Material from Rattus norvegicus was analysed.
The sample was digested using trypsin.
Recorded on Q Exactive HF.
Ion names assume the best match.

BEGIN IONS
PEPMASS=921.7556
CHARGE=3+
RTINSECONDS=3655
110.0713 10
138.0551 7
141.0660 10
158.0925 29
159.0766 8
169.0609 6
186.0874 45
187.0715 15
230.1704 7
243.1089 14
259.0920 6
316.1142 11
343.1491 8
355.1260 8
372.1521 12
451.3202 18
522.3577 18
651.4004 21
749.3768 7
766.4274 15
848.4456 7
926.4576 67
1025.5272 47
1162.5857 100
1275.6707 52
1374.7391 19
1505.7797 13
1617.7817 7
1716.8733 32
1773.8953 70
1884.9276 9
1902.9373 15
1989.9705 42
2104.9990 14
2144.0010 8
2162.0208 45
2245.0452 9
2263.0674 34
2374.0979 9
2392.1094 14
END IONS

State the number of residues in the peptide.
Its length is 23 residues.

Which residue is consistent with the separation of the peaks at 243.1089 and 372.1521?
The spacing comes out at 129.0432. That corresponds to glutamate (E), residue mass 129.0426.

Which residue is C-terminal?
Lysine, written K.

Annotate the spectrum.
- 451.3202: y1 +K(tmtpro)
- 522.3577: y2 +A
- 651.4004: y3 +E
- 766.4274: y4 +D
- 926.4576: y5 +C(cam)
- 1025.5272: y6 +V
- 1162.5857: y7 +H
- 1275.6707: y8 +I
- 1374.7391: y9 +V
- 1505.7797: y10 +M
- 1716.8733: y12 +PN
- 1773.8953: y13 +G
- 1902.9373: y14 +E
- 1989.9705: y15 +S
- 2104.9990: y16 +D
- 2162.0208: y17 +G
- 2263.0674: y18 +T
- 2392.1094: y19 +E
- 186.0874: b2 +NA
- 243.1089: b3 +G
- 372.1521: b4 +E
- 1884.9276: y14-H2O
- 2144.0010: y17-H2O
- 2245.0452: y18-H2O
- 2374.0979: y19-H2O
- 169.0609: b2-NH3
- 355.1260: b4-NH3
- 158.0925: a2
- 141.0660: internal TG-H2O
- 159.0766: internal TG
- 187.0715: internal GE
- 259.0920: internal EE
- 316.1142: internal GEE
- 110.0713: Imm-H

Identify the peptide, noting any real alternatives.
NAGEETGDSEGPNMVIHVC(cam)DEAK(tmtpro)
ID confidence: secure, 99%

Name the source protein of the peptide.
SANT and BTB domain regulator of class switch recombination (Sanbr, A1A5R8), residues 134 to 156.